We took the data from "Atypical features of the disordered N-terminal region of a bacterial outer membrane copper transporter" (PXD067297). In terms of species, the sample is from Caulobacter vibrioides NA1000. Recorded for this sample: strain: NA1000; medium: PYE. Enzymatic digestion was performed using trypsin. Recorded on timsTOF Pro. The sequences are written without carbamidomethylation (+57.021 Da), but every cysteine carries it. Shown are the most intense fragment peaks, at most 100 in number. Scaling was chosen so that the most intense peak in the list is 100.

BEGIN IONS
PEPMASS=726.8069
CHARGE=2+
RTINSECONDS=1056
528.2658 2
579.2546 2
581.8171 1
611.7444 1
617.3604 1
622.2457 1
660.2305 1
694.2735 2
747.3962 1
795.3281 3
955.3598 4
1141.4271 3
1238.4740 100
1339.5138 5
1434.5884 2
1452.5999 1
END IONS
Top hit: LTPGECTDGMSER (99%)
PTMs: only the fixed ones
Elemental formula: C56H93N17O24S2
Error: -1.9 ppm
Organism: Caulobacter vibrioides
Precursor neutral mass: 1451.599 Da
Residues whose order the peaks leave open: G4-E5, G9-R13
Marked peaks:
y5 579.2546
y6 694.2735
y7 795.3281
y8 955.3598
y10 1141.4271
y11 1238.4740
y12 1339.5138
prec 1452.5999
PGECTD internal 660.2305